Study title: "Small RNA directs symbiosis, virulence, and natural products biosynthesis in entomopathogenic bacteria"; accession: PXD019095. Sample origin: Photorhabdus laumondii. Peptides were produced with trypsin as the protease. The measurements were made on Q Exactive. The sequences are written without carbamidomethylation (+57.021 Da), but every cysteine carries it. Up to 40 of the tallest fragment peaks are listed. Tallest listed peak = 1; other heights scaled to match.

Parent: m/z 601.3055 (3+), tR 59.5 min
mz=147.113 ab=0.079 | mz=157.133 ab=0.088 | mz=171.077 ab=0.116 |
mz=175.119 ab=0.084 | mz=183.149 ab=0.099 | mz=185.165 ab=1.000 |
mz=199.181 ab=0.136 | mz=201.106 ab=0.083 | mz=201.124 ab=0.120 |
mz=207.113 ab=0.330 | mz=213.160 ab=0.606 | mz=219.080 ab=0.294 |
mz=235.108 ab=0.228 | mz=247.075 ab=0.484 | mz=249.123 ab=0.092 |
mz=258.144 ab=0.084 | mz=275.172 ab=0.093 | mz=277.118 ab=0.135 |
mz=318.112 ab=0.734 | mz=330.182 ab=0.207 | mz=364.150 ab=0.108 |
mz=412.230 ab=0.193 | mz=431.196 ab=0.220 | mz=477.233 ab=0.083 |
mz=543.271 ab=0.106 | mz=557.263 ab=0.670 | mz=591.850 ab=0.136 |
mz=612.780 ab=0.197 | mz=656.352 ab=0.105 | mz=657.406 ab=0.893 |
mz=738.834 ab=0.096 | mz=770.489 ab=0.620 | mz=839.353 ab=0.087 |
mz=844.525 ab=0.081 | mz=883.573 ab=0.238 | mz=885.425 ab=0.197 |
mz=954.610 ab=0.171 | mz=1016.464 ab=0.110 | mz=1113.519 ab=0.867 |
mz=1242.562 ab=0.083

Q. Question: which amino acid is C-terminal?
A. Lysine (K).

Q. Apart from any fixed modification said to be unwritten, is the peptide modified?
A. No modification to report.

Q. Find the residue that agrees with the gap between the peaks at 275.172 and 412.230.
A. The gap equals 137.058 and corresponds to histidine (H), which has a residue mass of 137.059.

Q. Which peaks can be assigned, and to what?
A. y1 (147.11); y2 (275.17); y3 (412.23); y4 (543.27); y5 (656.35); y7 (885.43); y8 (1016.46); y9 (1113.52); y9 2+ (557.26); y10 (1242.56); y12 2+ (738.83); b2 (213.16); y2-NH3 (258.14); y10-H2O 2+ (612.78); a2 (185.17); internal LS (201.12); internal SF-CO (207.11); internal SF (235.11); internal FE-CO (249.12); internal FE (277.12); internal SFE (364.15); internal LSFE (477.23)

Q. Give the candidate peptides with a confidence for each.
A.
  VLLSFEPMNDLMHQK	almost certain